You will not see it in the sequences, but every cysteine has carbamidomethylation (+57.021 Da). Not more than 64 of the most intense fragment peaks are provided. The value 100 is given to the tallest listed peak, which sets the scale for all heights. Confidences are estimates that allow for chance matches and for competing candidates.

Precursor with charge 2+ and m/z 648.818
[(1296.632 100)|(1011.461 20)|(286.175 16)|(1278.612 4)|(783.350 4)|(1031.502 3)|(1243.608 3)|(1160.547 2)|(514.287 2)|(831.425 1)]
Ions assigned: 286.175 is y2, 514.287 is y4, 783.350 is b7, 1011.461 is b9, 1296.632 is parent
Sequence: R(+10)DLEGSDIDTR(+10) - about even, 60%; none of these - about even, 40%
Measured neutral mass: 1295.621 Da

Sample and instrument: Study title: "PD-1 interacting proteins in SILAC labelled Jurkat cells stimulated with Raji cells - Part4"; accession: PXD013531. The sample material stems from Homo sapiens. Sample conditions: strain: Jurkat T cells with heavy-labelled Raji B cells; material: PD-1-OST affinity-purified complexes from cell lysate; extract: Strep-Tactin affinity purification. Proteins were subjected to digestion with trypsin. Tandem mass spectra were obtained on Orbitrap Fusion Lumos. Note that fragments of known charge are reported as if singly charged.